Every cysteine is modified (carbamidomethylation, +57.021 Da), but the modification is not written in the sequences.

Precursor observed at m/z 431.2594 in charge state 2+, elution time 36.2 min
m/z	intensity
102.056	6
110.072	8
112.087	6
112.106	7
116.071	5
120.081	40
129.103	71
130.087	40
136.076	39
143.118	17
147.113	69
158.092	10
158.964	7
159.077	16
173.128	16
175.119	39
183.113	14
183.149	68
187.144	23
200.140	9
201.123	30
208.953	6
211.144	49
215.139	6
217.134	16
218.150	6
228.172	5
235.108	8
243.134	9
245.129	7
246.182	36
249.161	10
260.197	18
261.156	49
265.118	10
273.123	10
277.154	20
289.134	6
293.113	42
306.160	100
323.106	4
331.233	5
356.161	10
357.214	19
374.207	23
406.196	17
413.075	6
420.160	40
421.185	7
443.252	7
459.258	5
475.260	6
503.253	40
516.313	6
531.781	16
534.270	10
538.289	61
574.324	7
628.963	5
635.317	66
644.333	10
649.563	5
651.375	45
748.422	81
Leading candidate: IPLYEVK
Probability: 0.99
Elemental formula: C42H68N8O11
Share of listed intensity explained: 46%
Observed mass: 860.504 Da
Stretches of unproven order: Y4-E5
Fragment ions: 147.113 [y1], 246.182 [y2], 538.289 [y4], 651.375 [y5], 748.422 [y6], 211.144 [b2], 129.103 [y1-18], 130.087 [y1-17], 228.172 [y2-18], 357.214 [y3-18], 183.149 [a2], 374.207 [internal-PLY], 406.196 [internal-LYE], 503.253 [internal-PLYE], 102.056 [E immonium], 136.076 [Y immonium]

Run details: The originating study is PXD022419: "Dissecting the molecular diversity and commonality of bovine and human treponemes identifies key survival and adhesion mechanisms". Sample conditions: organism: Treponema pedis; material: cell pellet. Enzyme: trypsin. Measured on Q Exactive.